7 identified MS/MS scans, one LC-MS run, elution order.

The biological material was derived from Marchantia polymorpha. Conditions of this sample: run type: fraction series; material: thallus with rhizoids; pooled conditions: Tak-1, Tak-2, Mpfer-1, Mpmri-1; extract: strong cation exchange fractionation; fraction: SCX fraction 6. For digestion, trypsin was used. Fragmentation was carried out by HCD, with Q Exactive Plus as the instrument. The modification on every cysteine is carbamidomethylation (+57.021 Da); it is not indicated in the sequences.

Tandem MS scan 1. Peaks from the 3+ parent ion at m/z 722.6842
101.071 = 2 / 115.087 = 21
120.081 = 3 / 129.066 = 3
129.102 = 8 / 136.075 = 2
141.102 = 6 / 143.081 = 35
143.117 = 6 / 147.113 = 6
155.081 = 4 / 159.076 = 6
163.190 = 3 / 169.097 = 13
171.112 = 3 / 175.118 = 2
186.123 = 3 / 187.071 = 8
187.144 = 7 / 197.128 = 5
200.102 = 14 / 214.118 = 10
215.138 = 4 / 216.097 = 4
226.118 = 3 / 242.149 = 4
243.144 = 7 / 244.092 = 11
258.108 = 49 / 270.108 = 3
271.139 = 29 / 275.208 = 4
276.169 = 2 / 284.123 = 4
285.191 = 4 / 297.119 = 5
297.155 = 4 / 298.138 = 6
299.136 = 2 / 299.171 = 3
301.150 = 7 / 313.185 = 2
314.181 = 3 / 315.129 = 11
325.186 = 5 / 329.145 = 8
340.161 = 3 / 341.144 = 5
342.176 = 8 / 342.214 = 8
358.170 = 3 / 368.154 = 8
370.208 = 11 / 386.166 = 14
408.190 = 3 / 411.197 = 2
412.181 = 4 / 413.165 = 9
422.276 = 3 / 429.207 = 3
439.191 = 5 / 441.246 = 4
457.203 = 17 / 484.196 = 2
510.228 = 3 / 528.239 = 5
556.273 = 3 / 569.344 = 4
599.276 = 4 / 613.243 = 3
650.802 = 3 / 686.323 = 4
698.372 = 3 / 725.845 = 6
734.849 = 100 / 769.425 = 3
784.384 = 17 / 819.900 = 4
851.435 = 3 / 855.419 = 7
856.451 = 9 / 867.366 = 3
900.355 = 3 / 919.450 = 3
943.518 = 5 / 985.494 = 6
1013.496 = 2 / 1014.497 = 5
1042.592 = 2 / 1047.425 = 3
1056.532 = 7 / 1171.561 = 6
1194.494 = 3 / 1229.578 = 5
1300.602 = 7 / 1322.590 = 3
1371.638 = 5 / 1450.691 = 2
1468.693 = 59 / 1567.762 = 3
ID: AADAGAAAVPAEDAESAEFFKK [firm]
Calculated monoisotopic mass: 2165.0277 Da; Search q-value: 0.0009; Measured neutral mass: 2165.031 Da
Annotation: 147.113: y1, 275.208: y2, 422.276: y3, 569.344: y4, 769.425: y6, 856.451: y7, 985.494: y8, 1056.532: y9, 1171.561: y10, 1300.602: y11, 650.802: y11 2+, 1371.638: y12, 686.323: y12 2+, 1468.693: y13, 734.849: y13 2+, 1567.762: y14, 784.384: y14 2+, 819.900: y15 2+, 855.419: y16 2+, 919.450: y18 2+, 143.081: b2, 258.108: b3, 329.145: b4, 386.166: b5, 457.203: b6, 528.239: b7, 599.276: b8, 129.102: y1-H2O, 1450.691: y13-H2O, 725.845: y13-H2O 2+, 368.154: b5-H2O, 439.191: b6-H2O, 510.228: b7-H2O, 115.087: a2, 301.150: a4, 358.170: a5, 429.207: a6, 101.071: internal AG-CO, 129.066: internal AG, 141.102: internal PA-CO, 143.117: internal AV-CO, 159.076: internal SA, 169.097: internal PA, 171.112: internal AV, 187.071: internal AD, 197.128: internal VP, 200.102: internal AGA, 214.118: internal AAA, 242.149: internal AAV, 244.092: internal DAG, 271.139: internal AGAA, 276.169: internal FK, 298.138: internal PAE, 313.185: internal AAAV, 315.129: internal ADAG, 413.165: internal PAED, 613.243: internal PAEDAE, 120.081: immonium F

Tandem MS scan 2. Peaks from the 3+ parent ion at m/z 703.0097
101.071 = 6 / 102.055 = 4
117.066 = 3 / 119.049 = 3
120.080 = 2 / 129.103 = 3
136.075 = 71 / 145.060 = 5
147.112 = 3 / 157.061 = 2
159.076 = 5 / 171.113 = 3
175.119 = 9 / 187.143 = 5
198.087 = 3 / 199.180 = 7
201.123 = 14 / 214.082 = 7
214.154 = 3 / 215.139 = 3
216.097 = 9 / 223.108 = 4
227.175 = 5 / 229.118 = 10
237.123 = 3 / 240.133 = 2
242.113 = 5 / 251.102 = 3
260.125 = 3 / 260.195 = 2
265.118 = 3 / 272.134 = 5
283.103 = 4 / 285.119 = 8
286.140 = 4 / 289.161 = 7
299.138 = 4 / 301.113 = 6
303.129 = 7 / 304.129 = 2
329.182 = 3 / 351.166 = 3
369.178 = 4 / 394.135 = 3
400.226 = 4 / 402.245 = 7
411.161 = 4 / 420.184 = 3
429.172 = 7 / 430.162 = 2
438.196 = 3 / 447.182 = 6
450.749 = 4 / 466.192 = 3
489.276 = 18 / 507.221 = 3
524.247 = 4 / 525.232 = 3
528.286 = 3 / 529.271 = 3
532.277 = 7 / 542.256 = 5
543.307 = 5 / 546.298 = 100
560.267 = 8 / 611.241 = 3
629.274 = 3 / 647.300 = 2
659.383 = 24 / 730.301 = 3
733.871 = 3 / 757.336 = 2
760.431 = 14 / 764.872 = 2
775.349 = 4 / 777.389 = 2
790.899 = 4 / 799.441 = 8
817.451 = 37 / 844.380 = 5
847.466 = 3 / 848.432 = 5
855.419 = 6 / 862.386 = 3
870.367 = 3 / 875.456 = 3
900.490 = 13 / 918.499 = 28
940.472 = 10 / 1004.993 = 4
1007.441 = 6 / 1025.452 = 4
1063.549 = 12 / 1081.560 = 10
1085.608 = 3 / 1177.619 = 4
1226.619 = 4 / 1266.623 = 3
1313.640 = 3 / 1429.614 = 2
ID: GSSSQISGASYYTGTLGSINR at M+1 [firm]
Calculated monoisotopic mass: 2105.0025 Da; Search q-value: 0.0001; Measured neutral mass: 2106.007 Da (M+1 peak)
Annotation: 175.119: y1, 289.161: y2, 402.245: y3, 489.276: y4, 546.298: y5, 659.383: y6, 760.431: y7, 817.451: y8, 918.499: y9, 1081.560: y10, 145.060: b2, 447.182: b5, 560.267: b6, 647.300: b7, 862.386: b10, 1025.452: b11, 272.134: y2-NH3, 528.286: y5-H2O, 529.271: y5-NH3, 799.441: y8-H2O, 400.226: y8-H2O 2+, 900.490: y9-H2O, 450.749: y9-H2O 2+, 1063.549: y10-H2O, 532.277: y10-H2O 2+, 1226.619: y11-H2O, 1313.640: y12-H2O, 764.872: y15-H2O 2+, 214.082: b3-H2O, 301.113: b4-H2O, 429.172: b5-H2O, 542.256: b6-H2O, 844.380: b10-H2O, 1007.441: b11-H2O, 1429.614: b15-H2O, 117.066: a2, 159.076: internal AS, 171.113: internal LG, 187.143: internal TL-CO, 198.087: internal SQ-H2O, 201.123: internal IS, 215.139: internal TL, 216.097: internal SQ, 223.108: internal SY-CO, 237.123: internal YT-CO, 242.113: internal TGT-H2O, 251.102: internal SY, 260.125: internal TGT, 265.118: internal YT, 285.119: internal SSQ-H2O, 303.129: internal SSQ, 329.182: internal SQI, 101.071: immonium Q, 136.075: immonium Y

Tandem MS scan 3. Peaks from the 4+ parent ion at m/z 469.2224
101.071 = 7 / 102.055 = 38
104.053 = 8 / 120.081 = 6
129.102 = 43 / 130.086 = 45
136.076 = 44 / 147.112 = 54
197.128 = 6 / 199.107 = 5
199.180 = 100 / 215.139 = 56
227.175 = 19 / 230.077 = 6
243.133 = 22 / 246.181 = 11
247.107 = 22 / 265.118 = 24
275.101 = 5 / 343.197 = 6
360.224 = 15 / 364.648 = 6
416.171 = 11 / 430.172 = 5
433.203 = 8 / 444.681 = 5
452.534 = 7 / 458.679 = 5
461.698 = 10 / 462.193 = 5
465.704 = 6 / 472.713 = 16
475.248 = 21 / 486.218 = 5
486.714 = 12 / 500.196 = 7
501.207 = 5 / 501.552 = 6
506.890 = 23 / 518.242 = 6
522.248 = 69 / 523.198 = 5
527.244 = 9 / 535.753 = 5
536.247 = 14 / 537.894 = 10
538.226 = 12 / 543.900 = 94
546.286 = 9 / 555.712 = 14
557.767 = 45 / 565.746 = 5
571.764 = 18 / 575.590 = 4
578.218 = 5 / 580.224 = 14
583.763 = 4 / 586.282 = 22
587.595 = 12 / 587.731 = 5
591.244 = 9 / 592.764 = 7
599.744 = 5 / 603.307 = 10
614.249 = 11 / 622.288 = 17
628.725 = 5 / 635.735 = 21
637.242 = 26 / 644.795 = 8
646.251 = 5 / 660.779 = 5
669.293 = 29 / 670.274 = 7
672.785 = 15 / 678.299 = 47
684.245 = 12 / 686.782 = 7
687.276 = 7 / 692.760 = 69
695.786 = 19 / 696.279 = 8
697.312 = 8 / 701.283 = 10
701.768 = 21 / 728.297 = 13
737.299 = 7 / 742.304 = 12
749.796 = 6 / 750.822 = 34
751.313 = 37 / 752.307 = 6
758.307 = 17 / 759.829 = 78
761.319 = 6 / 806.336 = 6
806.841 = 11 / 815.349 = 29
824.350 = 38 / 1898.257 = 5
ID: LLEYGNMLVAEQDNVK + a calcium ion in place of two protons (+37.947 Da) (site open) [good]
Measured neutral mass: 1872.860 Da
Annotation: 147.112: y1, 246.181: y2, 360.224: y3, 475.248: y4, 603.307: y5, 527.244: y9 2+, 592.764: y10 2+, 678.299: y12 2+, 759.829: y13 2+, 824.350: y14 2+, 227.175: b2, 129.102: y1-H2O, 130.086: y1-NH3, 343.197: y3-NH3, 586.282: y5-NH3, 461.698: y8-H2O 2+, 462.193: y8-NH3 2+, 518.242: y9-H2O 2+, 583.763: y10-H2O 2+, 669.293: y12-H2O 2+, 750.822: y13-H2O 2+, 751.313: y13-NH3 2+, 815.349: y14-H2O 2+, 199.180: a2, 101.071: immonium Q, 102.055: immonium E, 104.053: immonium M, 136.076: immonium Y

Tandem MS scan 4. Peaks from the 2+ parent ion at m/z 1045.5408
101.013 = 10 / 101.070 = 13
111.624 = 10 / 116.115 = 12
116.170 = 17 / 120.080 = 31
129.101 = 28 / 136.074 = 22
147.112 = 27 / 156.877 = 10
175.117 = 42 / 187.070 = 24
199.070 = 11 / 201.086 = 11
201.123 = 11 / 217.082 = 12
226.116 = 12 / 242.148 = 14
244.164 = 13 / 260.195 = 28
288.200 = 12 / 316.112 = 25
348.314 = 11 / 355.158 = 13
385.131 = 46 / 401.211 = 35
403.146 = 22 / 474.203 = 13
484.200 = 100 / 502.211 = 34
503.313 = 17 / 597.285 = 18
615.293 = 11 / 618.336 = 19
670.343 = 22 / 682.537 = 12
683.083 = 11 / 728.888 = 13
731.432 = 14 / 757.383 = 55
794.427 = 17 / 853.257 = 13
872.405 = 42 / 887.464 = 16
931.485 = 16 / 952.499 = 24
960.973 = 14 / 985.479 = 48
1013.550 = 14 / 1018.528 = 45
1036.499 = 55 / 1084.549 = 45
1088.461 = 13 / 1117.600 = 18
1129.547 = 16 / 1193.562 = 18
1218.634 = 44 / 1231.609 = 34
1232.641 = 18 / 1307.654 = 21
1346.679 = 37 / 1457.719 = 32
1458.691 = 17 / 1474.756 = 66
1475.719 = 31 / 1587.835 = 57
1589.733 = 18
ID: DAESVIQQTVSAELDKDLK at M+1 [firm]
Calculated monoisotopic mass: 2088.0586 Da; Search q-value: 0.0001; Measured neutral mass: 2089.067 Da (M+1 peak)
Annotation: 147.112: y1, 260.195: y2, 503.313: y4, 618.336: y5, 731.432: y6, 931.485: y8, 1018.528: y9, 1117.600: y10, 1218.634: y11, 1346.679: y12, 1474.756: y13, 1587.835: y14, 794.427: y14 2+, 887.464: y16 2+, 187.070: b2, 316.112: b3, 403.146: b4, 502.211: b5, 615.293: b6, 129.101: y1-H2O, 1457.719: y13-NH3, 728.888: y13-H2O 2+, 385.131: b4-H2O, 484.200: b5-H2O, 597.285: b6-H2O, 1036.499: parent-NH3 2+, 101.070: immonium Q

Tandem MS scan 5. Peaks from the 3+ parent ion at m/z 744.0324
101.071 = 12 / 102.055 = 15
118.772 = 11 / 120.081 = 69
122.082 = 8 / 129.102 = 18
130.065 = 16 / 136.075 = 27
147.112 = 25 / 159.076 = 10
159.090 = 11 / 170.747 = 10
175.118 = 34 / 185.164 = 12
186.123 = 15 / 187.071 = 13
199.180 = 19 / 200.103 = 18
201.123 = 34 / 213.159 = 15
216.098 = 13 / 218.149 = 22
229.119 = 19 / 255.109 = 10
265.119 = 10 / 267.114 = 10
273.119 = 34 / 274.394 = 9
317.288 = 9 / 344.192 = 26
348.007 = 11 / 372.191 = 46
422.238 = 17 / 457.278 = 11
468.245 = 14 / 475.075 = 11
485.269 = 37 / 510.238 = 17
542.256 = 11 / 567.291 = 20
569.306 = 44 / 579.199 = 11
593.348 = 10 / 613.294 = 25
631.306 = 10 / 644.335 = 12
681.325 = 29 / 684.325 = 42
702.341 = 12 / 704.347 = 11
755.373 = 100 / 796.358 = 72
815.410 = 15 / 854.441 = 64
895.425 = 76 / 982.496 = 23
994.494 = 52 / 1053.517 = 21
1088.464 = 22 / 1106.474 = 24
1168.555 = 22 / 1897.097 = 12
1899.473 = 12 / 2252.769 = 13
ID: ASNVLLDSNFDAQVADFGFAK at M+1 [firm]
Calculated monoisotopic mass: 2228.0750 Da; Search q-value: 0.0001; Measured neutral mass: 2229.075 Da (M+1 peak)
Annotation: 147.112: y1, 218.149: y2, 422.238: y4, 569.306: y5, 684.325: y6, 755.373: y7, 854.441: y8, 982.496: y9, 1053.517: y10, 1168.555: y11, 159.076: b2, 273.119: b3, 372.191: b4, 485.269: b5, 129.102: y1-H2O, 201.123: y2-NH3, 255.109: b3-H2O, 468.245: b5-NH3, 344.192: a4, 457.278: a5, 185.164: internal VL-CO, 187.071: internal DA, 200.103: internal AQ, 213.159: internal VL, 229.119: internal LD, 101.071: immonium Q, 120.081: immonium F

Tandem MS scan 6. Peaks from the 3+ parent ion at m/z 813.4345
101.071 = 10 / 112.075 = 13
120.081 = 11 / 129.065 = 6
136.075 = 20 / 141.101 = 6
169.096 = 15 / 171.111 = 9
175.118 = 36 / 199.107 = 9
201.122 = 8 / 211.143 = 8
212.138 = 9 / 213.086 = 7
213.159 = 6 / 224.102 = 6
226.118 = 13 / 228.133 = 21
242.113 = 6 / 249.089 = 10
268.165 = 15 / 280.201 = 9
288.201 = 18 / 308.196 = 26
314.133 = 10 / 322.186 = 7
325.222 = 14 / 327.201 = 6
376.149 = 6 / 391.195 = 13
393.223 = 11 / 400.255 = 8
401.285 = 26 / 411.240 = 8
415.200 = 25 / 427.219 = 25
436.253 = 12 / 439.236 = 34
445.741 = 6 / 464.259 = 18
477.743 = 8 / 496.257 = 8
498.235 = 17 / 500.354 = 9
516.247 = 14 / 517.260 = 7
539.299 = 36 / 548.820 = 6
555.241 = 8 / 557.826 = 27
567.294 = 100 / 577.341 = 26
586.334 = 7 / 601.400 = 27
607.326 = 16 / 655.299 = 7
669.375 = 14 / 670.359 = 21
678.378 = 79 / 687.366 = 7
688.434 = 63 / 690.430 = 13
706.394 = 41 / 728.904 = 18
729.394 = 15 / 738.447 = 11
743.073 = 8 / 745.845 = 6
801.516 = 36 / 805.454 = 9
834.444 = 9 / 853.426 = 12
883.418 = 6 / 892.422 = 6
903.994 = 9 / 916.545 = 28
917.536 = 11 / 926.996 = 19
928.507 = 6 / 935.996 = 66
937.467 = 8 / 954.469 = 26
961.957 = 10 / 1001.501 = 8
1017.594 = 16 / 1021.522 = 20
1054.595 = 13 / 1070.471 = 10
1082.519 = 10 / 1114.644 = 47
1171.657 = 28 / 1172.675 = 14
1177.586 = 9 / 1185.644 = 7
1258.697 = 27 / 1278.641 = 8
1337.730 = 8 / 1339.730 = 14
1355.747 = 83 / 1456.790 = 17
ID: GAPPLMPAVM[Oxidation]TPSGPTDLSTVLLR at M+1 [firm]
Calculated monoisotopic mass: 2436.2757 Da; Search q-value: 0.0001; Measured neutral mass: 2437.282 Da (M+1 peak)
Annotation: 175.118: y1, 288.201: y2, 401.285: y3, 500.354: y4, 601.400: y5, 688.434: y6, 801.516: y7, 916.545: y8, 1017.594: y9, 1114.644: y10, 557.826: y10 2+, 1171.657: y11, 586.334: y11 2+, 1258.697: y12, 1355.747: y13, 678.378: y13 2+, 1456.790: y14, 728.904: y14 2+, 935.996: y18 2+, 129.065: b2, 226.118: b3, 436.253: b5, 567.294: b6, 834.444: b9, 548.820: y10-H2O 2+, 1337.730: y13-H2O, 669.375: y13-H2O 2+, 903.994: y18-CH4SO 2+, 926.996: y18-H2O 2+, 101.071: a2, 539.299: a6, 141.101: internal AP-CO, 169.096: internal AP, 171.111: internal AV, 199.107: internal TP, 201.122: internal LS, 211.143: internal PL, 213.159: internal VL, 224.102: internal PSG-H2O, 242.113: internal PSG, 249.089: internal M[Oxidation]T, 268.165: internal PAV, 308.196: internal PPL, 314.133: internal PTD, 415.200: internal PAVM[Oxidation], 427.219: internal PTDL, 439.236: internal PPLM, 516.247: internal PAVM[Oxidation]T, 555.241: internal PSGPTD, 607.326: internal PPLMPA

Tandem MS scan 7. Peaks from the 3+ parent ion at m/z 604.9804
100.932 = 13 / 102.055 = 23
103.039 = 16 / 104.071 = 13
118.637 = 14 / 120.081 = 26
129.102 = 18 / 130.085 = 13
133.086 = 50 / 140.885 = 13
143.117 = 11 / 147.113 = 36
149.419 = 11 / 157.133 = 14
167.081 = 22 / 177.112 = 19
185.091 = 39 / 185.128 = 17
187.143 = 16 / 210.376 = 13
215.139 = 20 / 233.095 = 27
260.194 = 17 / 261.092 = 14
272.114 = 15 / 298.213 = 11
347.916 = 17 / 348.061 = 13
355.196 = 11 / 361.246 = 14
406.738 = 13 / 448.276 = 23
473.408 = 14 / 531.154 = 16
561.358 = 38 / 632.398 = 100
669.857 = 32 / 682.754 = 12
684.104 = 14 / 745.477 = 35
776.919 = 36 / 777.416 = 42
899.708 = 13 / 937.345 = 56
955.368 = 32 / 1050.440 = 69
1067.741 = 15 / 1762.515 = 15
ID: EMTLEEAELLALSTLK with a sodium ion in place of a proton (+21.982 Da); the site is not settled [good]
Measured neutral mass: 1811.919 Da
Annotation: 147.113: y1, 260.194: y2, 361.246: y3, 448.276: y4, 561.358: y5, 632.398: y6, 745.477: y7, 669.857: y12 2+, 776.919: y14 2+, 261.092: b2, 955.368: b8, 129.102: y1-H2O, 130.085: y1-NH3, 937.345: b8-H2O, 1050.440: b9-H2O, 102.055: a1, 233.095: a2, 157.133: internal LA-CO, 185.128: internal LA, 187.143: internal TL-CO, 215.139: internal TL, 298.213: internal LLA, 777.416: y14 2+ 13C